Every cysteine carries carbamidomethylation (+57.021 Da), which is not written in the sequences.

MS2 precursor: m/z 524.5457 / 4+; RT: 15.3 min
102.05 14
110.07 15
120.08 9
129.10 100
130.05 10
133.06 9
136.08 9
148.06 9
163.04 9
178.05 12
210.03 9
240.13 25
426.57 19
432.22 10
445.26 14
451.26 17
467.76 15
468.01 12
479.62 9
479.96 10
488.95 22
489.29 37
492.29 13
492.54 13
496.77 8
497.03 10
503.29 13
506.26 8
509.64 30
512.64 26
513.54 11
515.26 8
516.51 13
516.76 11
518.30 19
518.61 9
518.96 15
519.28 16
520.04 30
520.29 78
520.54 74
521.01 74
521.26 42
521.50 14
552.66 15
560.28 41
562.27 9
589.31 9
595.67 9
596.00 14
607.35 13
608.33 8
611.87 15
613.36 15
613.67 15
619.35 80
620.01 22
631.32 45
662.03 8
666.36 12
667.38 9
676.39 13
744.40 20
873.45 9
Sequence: (-17.03)-QKAEEKRKLKELAQRQE - 0.99
Elemental formula: C89H155N29O29 | Explained intensity: 51% | Bonds covered: 10 of 16 | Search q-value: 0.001 | From protein: Sperm-associated antigen 7 (SPAG7, O75391) | Location: 130-146 | Species: Homo sapiens | Precursor neutral mass: 2094.154 Da
Assigned peaks:
- y1, 148.06
- y3, 432.22
- y4, 560.28
- y5, 631.32
- y6, 744.40
- y7, 873.45
- y12^3+, 509.64
- y13^3+, 552.66
- y14^3+, 595.67
- y15^3+, 619.35
- b2, 240.13
- b10^2+, 611.87
- b11^2+, 676.39
- b11^3+, 451.26
- b12^3+, 488.95
- b13^3+, 512.64
- y1-18, 130.05
- y10-17^2+, 613.36
- b11-18^2+, 667.38
- parent-18^4+, 520.04
- parent-17^4+, 520.29
- E immonium, 102.05
- b12^3+ iso1, 489.29
- parent-17^4+ iso1, 520.54
- y14^3+ iso1, 596.00

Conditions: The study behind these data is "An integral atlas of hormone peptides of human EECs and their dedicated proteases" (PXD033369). Sample origin: Homo sapiens. Sample details: genotype: CPE knockout. No protease was added before measurement. Instrument of acquisition: Orbitrap Exploris 480.